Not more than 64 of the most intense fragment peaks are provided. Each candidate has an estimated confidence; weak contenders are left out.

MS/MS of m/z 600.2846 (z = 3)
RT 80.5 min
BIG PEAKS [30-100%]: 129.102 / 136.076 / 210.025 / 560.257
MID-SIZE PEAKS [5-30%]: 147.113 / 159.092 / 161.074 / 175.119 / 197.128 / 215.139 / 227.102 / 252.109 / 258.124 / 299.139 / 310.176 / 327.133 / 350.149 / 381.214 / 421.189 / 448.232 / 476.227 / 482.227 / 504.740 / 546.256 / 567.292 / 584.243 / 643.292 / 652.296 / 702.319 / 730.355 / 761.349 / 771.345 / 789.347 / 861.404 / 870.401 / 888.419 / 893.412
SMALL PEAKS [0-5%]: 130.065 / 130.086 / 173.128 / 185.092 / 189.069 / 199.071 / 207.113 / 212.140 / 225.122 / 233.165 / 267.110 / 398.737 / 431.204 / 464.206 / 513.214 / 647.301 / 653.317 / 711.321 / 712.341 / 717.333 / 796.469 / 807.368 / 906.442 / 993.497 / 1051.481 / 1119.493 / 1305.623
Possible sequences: {"EINHPESVYYWAYK": "99%"}
PTMs: none | Molecular formula: C86H115N19O24 | Precursor mass error: -2.4 ppm | Share of listed intensity explained: 62% | Backbone bonds with an ion: 8 of 13 | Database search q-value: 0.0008 | Order not fixed by the main ion series: E1-H4, P5-S7
Matched peaks: 129.102: y1-H2O | 130.086: y1-NH3 | 136.076: Imm-Y | 147.113: y1 | 159.092: Imm-W | 215.139: a2 | 225.122: b2-H2O | 227.102: int. PE | 252.109: int. NH | 258.124: int. WA | 299.139: int. YY-CO | 310.176: y2 | 327.133: int. YY | 350.149: int. YW | 381.214: y3 | 421.189: int. YWA | 476.227: b4-H2O | 513.214: int. YYW | 567.292: y4 | 653.317: y10^2 | 702.319: b6-H2O | 730.355: y5 | 789.347: b7-H2O | 807.368: b7 | 888.419: b8-H2O | 893.412: y6 | 906.442: b8 | 1051.481: b9-H2O | 1305.623: y10

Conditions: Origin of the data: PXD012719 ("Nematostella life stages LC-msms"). The sample was prepared from Nematostella vectensis. enzyme=trypsin. Setup: Q Exactive, HCD.